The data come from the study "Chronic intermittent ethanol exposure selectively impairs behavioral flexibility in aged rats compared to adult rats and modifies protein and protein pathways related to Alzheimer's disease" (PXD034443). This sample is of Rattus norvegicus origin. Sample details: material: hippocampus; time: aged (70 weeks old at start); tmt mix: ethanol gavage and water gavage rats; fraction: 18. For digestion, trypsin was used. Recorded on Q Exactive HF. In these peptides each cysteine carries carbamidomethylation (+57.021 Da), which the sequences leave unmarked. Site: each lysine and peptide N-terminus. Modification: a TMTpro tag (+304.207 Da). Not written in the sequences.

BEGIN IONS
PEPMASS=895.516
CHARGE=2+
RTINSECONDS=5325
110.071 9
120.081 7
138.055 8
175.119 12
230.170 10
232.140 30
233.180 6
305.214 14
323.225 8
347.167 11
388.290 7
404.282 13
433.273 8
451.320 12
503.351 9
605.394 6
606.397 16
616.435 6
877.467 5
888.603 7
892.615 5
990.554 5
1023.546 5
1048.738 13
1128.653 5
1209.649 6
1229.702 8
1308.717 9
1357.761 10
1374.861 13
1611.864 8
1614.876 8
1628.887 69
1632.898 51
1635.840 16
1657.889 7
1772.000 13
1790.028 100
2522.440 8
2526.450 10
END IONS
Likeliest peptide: QQTNTLLNLVWR
Confidence: fairly high
Theoretical neutral mass: 1789.0171 Da
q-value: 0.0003
From protein: Ubiquitin-protein ligase E3C (Ube3c, D3ZHB7)
Species: Rattus norvegicus
Precursor neutral mass: 1789.017 Da
Order taken from the database: N4-T5, L7-W11
Explained peaks: y1 (175.119) | y9 (1128.653) | y10 (1229.702) | y11 (1357.761) | b1 (433.273) | b5 (877.467) | b6 (990.554) | precursor (1790.028) | tag ion (305.214)